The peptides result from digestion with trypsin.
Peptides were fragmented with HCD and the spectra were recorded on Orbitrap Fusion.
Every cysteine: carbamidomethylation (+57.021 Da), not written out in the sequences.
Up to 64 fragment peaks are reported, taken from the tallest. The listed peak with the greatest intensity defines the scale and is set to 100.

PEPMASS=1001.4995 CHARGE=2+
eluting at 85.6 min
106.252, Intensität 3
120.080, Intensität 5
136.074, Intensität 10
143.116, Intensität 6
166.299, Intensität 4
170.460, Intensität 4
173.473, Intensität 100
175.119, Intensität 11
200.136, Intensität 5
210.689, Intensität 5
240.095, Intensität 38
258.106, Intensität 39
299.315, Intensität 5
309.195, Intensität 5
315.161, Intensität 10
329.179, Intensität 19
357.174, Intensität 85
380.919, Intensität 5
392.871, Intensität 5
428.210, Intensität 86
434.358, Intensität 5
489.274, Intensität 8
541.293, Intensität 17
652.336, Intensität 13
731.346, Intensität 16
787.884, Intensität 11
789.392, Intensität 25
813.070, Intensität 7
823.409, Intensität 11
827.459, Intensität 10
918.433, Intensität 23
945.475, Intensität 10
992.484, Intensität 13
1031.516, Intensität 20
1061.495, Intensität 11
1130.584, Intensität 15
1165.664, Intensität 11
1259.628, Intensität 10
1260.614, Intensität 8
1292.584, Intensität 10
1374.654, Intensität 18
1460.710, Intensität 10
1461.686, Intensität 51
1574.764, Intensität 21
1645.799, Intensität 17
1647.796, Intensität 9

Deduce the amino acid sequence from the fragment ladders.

Precursor neutral mass is 2000.984 Da (m/z 1001.4995, charge state 2+).

The y-ion series, read from the C-terminus, with a start of 19.018 (water plus a proton):
y1 175.119: +156.101 = R
y(n) 489.274: +314.155 = possibly K + W, or Q + W
y(n) 652.336: +163.062 = Y
y(n) 789.392: +137.056 = H
y(n) 918.433: +129.041 = E
y(n) 1031.516: +113.083 = L/I
y(n) 1130.584: +99.068 = V
y(n) 1259.628: +129.044 = E
y(n) 1374.654: +115.026 = D
y(n) 1461.686: +87.032 = S
y(n) 1574.764: +113.078 = L/I
y(n) 1645.799: +71.035 = A
Going from the last y ion to the whole peptide (MH+): 356.19 = a gap that this step does not resolve

b ions read from the N-terminal end; the starting point is a proton (1.007):
b(n) 258.106: +257.099 = possibly A + W, or C(+57.02) + P, or E + Q
b(n) 357.174: +99.068 = V
b(n) 428.210: +71.036 = A
b(n) 541.293: +113.083 = L/I

Result: [257.099]VALSDEVLEHY[314.155]R, incomplete where a mass is shown. Read L as L or I.

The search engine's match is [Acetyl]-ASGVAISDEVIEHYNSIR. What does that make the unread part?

[Acetyl]-ASG weighs 257.101, for the gap of 257.099.
NSI weighs 314.159, for the gap of 314.155.
Whole peptide: calculated 2000.980 Da, measured 2000.984.

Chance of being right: 0.99
Peaks accounted for:
imm. Y 136.07
y1 175.12
b3-H2O 240.10
b3 258.11
internal NSI 315.16
a4 329.18
b4 357.17
b5 428.21
y4 489.27
b6 541.29
y5 652.34
y12^2 731.35
y13^2 787.88
y6 789.39
y14^2 823.41
y7 918.43
p-H2O^2 992.48
y8 1031.52
y9 1130.58
y10 1259.63
y11 1374.65
y12 1461.69
y13 1574.76
y14 1645.80